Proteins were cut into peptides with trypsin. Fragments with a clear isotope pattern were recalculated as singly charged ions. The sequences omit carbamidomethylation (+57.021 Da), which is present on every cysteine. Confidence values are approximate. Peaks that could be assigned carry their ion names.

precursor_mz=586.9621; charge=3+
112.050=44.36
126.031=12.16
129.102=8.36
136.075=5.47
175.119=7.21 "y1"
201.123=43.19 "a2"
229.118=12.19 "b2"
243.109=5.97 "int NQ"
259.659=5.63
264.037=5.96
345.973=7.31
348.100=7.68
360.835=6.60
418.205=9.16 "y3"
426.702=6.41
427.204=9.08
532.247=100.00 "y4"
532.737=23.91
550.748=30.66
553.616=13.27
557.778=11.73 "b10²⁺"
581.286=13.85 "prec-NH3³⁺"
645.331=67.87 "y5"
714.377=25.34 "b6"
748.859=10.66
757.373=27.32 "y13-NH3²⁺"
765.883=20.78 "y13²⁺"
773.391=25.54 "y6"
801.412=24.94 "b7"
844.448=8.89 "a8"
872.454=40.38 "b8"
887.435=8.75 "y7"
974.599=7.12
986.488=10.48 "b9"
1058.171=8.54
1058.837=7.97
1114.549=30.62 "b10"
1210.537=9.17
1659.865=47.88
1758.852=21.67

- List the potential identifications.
  DISRLESANQINNER (very strong, 99%)

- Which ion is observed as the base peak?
  m/z: 532.247 | Ion: y4 | Description: the last 4 residues (NNER), charge 1+

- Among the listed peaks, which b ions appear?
  b2, b6, b7, b8, b9 and b10.

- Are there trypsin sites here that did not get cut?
  The sequence shows 1: after R4.